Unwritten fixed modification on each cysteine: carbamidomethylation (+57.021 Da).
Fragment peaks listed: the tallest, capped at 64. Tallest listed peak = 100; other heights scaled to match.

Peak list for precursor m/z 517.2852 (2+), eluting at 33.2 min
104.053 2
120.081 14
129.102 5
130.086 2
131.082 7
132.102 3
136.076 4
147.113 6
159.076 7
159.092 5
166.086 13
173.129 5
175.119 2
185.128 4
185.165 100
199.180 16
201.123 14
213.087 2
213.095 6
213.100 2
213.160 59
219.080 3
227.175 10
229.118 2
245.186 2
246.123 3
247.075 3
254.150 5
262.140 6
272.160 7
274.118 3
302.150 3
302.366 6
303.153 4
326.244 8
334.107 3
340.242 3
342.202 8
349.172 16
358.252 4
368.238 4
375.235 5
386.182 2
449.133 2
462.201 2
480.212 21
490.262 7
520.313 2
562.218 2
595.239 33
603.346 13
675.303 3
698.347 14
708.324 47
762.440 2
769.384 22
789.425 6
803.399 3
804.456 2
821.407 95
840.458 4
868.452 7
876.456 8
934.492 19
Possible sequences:
- VLLLDMSDK | 99%
Calculated mass: 1032.5525 Da
Share of listed intensity explained: 69%
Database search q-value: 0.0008
Annotated peaks: 147.11 (y1), 262.14 (y2), 349.17 (y3), 480.21 (y4), 595.24 (y5), 708.32 (y6), 821.41 (y7), 934.49 (y8), 213.16 (b2), 326.24 (b3), 129.10 (y1-H2O), 130.09 (y1-NH3), 462.20 (y4-H2O), 803.40 (y7-H2O), 185.17 (a2), 199.18 (internal-LL-CO), 201.12 (internal-LD-CO), 219.08 (internal-MS), 227.18 (internal-LL), 229.12 (internal-LD), 247.08 (internal-DM), 334.11 (internal-DMS), 342.20 (internal-LLD), 449.13 (internal-DMSD), 104.05 (imm M)

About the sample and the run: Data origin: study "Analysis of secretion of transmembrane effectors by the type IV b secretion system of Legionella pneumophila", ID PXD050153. The sample was sourced from Legionella pneumophila. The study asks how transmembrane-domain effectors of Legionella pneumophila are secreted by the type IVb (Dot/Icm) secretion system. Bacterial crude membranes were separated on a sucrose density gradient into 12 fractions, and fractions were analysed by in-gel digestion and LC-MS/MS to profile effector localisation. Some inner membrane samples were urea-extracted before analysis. The peptides result from digestion with trypsin. Setup: Q Exactive, HCD.